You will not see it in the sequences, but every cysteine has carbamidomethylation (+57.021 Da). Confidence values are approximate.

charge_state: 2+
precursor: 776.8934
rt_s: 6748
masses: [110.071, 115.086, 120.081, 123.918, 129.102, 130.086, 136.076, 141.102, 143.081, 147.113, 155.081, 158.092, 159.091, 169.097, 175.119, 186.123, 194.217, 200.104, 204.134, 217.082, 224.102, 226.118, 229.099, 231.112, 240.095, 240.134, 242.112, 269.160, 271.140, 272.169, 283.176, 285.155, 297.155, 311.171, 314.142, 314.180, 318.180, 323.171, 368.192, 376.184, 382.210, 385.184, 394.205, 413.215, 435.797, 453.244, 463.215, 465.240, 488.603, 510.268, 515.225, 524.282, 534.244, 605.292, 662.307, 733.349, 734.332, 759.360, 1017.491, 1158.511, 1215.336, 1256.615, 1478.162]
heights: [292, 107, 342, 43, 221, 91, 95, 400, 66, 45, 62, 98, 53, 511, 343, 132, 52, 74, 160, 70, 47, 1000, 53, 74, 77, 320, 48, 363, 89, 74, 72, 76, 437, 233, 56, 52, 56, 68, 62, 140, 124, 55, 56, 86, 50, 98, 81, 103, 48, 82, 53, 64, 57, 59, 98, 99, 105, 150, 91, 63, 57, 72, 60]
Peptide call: PAGAPAAAAAAAGAASGDGK
Est. probability: 99%
Next best: -
Modifications: none; Chemical formula: C64H105N21O24; Calculated monoisotopic mass: 1551.7641 Da; Intensity explained: 64%; Bonds covered: 14 of 19; Species: Chlamydomonas reinhardtii; Neutral mass: 1551.772 Da; Residues the ladder does not order: P1-A2, G17-D18
Interpreted peaks:
115.086: int. AA-CO
129.102: y1-H2O
130.086: y1-NH3
141.102: a2
143.081: int. AA
147.113: y1
169.097: b2
186.123: y2-H2O
200.104: int. AGA
204.134: y2
226.118: b3
240.134: int. APA
269.160: a4
271.140: int. AAAG
285.155: int. AAAA
297.155: b4
311.171: int. APAA
376.184: y4
382.210: int. PAAAA
394.205: b5
453.244: int. PAAAAA
463.215: y5
465.240: b6
534.244: y6
605.292: y7
662.307: y8
733.349: y9
1017.491: y13
1256.615: y16

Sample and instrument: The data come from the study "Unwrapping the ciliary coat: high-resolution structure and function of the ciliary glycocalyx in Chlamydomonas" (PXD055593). Sampled organism(s): Chlamydomonas reinhardtii. Isolated cilia lysed in Tris/SDS buffer with sonication, 60 µg protein digested with trypsin and desalted; nano-LC on a 50 cm C18 column, Q Exactive HF, in-source collision-induced dissociation MS/MS for N-glycopeptide identification. Conditions of this sample: strain: M32; genotype: wild type; material: isolated cilia. Protein digestion was performed with trypsin. Measured on Q Exactive HF (HCD).